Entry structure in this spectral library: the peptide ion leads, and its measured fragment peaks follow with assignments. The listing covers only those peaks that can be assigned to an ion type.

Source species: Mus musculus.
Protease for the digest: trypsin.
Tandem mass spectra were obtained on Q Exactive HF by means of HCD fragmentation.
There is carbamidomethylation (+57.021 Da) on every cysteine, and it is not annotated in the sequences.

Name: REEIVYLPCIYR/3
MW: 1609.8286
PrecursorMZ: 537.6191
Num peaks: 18
133.043 22 imm(C(cam))
136.076 100 imm(Y)
175.119 33 y1
321.156 7 y2-17
354.679 10 y5^2
371.175 17 int. LPC
415.194 30 b3
451.267 13 y3
500.284 9 a4
528.278 38 b4
599.352 35 a5
611.296 28 y4
627.346 75 b5
691.325 8 y5-17
708.351 100 y5
762.416 50 a6
790.410 55 b6
984.496 7 y7
Conf.: secure, 99%

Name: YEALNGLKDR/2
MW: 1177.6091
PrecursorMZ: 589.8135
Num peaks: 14
136.076 100 imm(Y)
158.093 8 y1-17
175.119 61 y1
265.119 67 a2
293.113 58 b2
364.150 31 b3
418.241 11 y3
531.326 7 y4
685.364 19 y6-17
702.391 52 y6
815.474 24 y7
869.485 9 y8-17
886.512 50 y8
1015.554 11 y9
Conf.: secure, 99%

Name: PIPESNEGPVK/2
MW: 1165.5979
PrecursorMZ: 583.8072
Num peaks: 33
127.087 3 int. GP-28
129.103 21 y1-18
130.087 11 y1-17
147.113 15 y1
155.082 4 int. GP
169.134 6 int. PV-28
183.150 100 a2
197.129 3 int. PV
199.108 20 int. PE-28
202.083 2 int. SN
211.145 15 b2
217.082 2 int. ES
227.103 13 int. PE
254.151 2 int. GPV
284.125 2 int. EGP
314.135 6 int. PES
331.126 2 int. ESN
343.235 10 y3
400.256 32 y4
428.178 4 int. PESN
478.739 6 y9^2
511.288 4 y5-18
529.300 6 y5
557.222 5 int. PESNE
614.245 5 int. PESNEG
626.316 2 y6-17
643.342 5 y6
730.375 33 y7
841.408 5 y8-18
859.417 19 y8
938.459 4 y9-18
939.444 4 y9-17
956.471 64 y9
Conf.: secure, 99%

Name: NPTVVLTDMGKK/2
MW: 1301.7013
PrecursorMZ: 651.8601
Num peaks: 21
129.103 75 y1-18
147.113 17 y1
184.108 15 a2
195.077 48 b2-17
212.103 50 b2
280.166 22 int. PTV-18
295.140 85 b3-18
296.125 20 b3-17
298.177 16 int. PTV
317.165 16 int. MGK
330.166 16 int. LTD
332.230 22 y3
394.209 19 b4-18
395.193 13 b4-17
463.271 61 y4
578.298 16 y5
679.345 50 y6
792.430 73 y7
891.498 100 y8
990.567 38 y9
1091.613 20 y10
Conf.: secure, 99%

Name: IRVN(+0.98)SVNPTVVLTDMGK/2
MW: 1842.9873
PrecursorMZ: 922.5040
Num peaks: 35
129.103 34 y1-18
130.087 16 y1-17
147.113 22 y1
171.113 7 int. PT-28
181.098 7 int. PT-18
186.124 11 y2-18
197.129 7 int. LT-18
199.108 7 int. PT
204.135 36 y2
213.160 6 int. VL
215.140 6 int. LT
253.166 16 b2-17
270.193 11 b2
335.175 32 y3
450.202 13 y4
482.765 11 b9-18^2
484.289 100 b4
532.300 10 b10-18^2
551.250 19 y5
664.335 20 y6
670.388 5 b6
763.403 17 y7
784.432 24 b7
863.475 9 b8-18
964.522 8 b9-18
982.531 8 b9
1053.606 11 a10
1060.570 6 y10
1081.600 22 b10
1152.675 13 a11
1180.669 20 b11
1265.760 7 a12
1293.753 8 b12
1360.716 7 y13
1509.828 19 b14
Conf.: secure, 98%